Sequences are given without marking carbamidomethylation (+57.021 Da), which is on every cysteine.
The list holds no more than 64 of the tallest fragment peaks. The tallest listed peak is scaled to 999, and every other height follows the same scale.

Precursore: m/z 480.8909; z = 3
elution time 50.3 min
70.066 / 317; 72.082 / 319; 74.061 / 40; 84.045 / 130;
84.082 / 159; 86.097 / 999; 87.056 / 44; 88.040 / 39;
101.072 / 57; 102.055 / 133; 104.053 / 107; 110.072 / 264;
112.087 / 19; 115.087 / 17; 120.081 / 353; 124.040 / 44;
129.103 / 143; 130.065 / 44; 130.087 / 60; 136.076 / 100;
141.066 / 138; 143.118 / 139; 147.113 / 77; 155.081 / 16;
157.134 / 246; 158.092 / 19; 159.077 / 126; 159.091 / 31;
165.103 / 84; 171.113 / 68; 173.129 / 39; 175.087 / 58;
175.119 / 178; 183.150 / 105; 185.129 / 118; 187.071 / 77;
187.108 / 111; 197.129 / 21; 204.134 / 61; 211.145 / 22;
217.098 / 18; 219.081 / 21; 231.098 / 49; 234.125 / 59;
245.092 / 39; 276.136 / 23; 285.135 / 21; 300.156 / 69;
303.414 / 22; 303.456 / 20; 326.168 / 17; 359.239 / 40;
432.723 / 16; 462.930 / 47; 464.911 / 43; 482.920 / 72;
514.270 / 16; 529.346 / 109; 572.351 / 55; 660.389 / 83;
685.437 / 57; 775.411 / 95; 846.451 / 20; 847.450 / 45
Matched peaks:
147.11  y1 +K
74.06  y1^2
204.13  y2 +G
514.27  y4 +FY
326.17  y5^2 +H
432.72  y8^2 +AAA
187.07  b2 +GE
129.10  y1-H2O
130.09  y1-NH3
187.11  y2-NH3
159.08  a2
84.05  imm. E-H2O
84.08  imm. K-NH3
87.06  imm. N
102.06  imm. E
110.07  imm. H
120.08  imm. F
136.08  imm. Y
Rank 1: GENFEAAAHFYGK 99%
PTMs: none; Calculated mass: 1439.6470 Da; Explained intensity: 31%; Source protein: Small glutamine-rich tetratricopeptide repeat-containing protein alpha (SGTA, M3WN94); Location: 125-137; Protein's organism: Felis catus; Observed mass: 1439.651 Da; Order not shown by the fragments: G1-E2, N3-E5, F10-Y11
Likely co-fragmented peptide: LADMGIAIR, 2+, precursor 480.27. Ions: y1 175.12, b2 185.13, b3 300.16, y3 359.24, y5 529.35, y6 660.39, y7 775.41, y8 846.45

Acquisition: Species of origin: Felis catus. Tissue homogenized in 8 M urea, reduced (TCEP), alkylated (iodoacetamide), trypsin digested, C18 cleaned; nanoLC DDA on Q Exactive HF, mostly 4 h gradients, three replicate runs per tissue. Experimental condition: material: brain tissue; health: healthy. The digest was prepared with trypsin. The instrument in this experiment was Q Exactive HF; ions were fragmented by HCD.